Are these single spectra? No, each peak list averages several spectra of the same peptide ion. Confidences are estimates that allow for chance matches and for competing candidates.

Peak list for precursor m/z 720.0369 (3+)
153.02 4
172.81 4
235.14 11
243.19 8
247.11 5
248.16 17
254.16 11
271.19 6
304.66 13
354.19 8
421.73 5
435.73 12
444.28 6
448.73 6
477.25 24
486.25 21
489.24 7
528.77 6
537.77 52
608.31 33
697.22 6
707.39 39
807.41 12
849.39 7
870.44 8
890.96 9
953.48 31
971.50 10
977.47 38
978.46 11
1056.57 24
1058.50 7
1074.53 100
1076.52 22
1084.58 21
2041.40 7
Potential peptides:
1. PREPQVYTLPPSREEMTK, probable
Chemical formula: C94H152N26O30S
Share of listed intensity explained: 79%
Bond coverage: 8 of 17
Marked peaks: 248.16 is y2, 254.16 is b2, 304.66 is b5^2, 354.19 is b6^2, 435.73 is b7^2, 477.25 is b8-H2O^2, 486.25 is b8^2, 489.24 is y8^2, 528.77 is y9-H2O^2, 537.77 is y9^2, 608.31 is b5, 707.39 is b6, 870.44 is b7, 953.48 is b8-H2O, 971.50 is b8, 977.47 is y8, 978.46 is y8+i, 1056.57 is a9, 1074.53 is y9, 1084.58 is b9

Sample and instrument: Which fragmentation method? HCD.